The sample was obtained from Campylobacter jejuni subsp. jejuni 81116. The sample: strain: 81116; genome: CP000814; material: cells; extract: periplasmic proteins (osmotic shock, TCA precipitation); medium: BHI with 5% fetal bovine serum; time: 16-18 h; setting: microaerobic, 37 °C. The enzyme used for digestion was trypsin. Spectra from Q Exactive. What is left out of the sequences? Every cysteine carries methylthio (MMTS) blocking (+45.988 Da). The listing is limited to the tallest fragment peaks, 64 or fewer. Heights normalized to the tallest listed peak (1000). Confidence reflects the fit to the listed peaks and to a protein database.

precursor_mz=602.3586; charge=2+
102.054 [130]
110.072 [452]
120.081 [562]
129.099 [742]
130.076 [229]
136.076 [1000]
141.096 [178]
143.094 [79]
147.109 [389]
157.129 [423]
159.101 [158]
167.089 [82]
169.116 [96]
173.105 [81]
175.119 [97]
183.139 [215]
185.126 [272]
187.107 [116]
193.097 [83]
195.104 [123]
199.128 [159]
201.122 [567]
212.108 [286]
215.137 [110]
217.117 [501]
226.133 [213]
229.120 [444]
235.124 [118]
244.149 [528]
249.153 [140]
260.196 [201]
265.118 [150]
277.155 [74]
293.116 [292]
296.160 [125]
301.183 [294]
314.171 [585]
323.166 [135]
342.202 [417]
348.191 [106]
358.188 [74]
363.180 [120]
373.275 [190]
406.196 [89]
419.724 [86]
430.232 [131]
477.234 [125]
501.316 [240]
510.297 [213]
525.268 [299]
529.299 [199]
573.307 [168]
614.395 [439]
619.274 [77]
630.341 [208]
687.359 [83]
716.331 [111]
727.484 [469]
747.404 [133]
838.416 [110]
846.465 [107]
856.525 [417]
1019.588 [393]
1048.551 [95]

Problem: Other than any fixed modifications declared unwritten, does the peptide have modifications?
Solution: No, nothing to report.

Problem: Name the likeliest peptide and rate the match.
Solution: ALYEILTRPK, confident

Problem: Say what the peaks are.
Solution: 136.076 imm. Y; 727.484 y6; 614.395 y5; 856.525 y7; 1019.588 y8; 185.126 b2; 501.316 y4; 510.297 y8++; 529.299 b9++; 102.054 imm. E; 477.234 b4; 348.191 b3; 406.196 int(LYE)